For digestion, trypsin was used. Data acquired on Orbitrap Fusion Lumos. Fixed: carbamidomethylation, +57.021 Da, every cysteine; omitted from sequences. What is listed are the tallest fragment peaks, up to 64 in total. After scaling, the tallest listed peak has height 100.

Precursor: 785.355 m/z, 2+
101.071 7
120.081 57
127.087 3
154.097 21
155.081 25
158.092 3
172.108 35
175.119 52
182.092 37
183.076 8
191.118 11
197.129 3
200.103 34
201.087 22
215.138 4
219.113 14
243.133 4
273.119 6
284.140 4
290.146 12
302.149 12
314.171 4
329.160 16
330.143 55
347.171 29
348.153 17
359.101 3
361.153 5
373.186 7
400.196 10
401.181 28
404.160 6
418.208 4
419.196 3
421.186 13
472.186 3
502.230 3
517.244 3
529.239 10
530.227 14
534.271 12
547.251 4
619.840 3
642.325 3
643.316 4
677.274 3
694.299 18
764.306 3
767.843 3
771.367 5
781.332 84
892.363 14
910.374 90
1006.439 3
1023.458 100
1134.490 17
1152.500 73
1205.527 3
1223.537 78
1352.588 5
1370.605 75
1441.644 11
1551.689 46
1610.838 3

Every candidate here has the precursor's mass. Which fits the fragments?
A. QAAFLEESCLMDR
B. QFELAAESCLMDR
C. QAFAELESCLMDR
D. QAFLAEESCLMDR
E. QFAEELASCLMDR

QAFAELESCLMDR, choice C. Matches among the b and y ions: 12 for A, 8 for B, 16 for C, 12 for D and 9 for E.

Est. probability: 99%
Fragment matches: y1 at 175.119, y2 at 290.146, y3 at 421.186, y4 at 534.271, y5 at 694.299, y6 at 781.332, y7 at 910.374, y8 at 1023.458, y9 at 1152.500, y10 at 1223.537, y11 at 1370.605, y12 at 1441.644, b2 at 200.103, b3 at 347.171, b4 at 418.208, b5 at 547.251, y1-17 at 158.092, y2-17 at 273.119, y3-17 at 404.160, y4-17 at 517.244, y5-17 at 677.274, y6-17 at 764.306, y7-18 at 892.363, y8-17 at 1006.439, y9-18 at 1134.490, y10-18 at 1205.527, y11-18 at 1352.588, b2-18 at 182.092, b2-17 at 183.076, b3-18 at 329.160, b3-17 at 330.143, b4-18 at 400.196, b4-17 at 401.181, b5-18 at 529.239, b5-17 at 530.227, b6-18 at 642.325, b7-18 at 771.367, a1 at 101.071, a2 at 172.108, int AF-28 at 191.118, int AE at 201.087, int EL-28 at 215.138, int AF at 219.113, int EL at 243.133, int AEL at 314.171, int FAE at 348.153, int SCL at 361.153, imm(F) at 120.081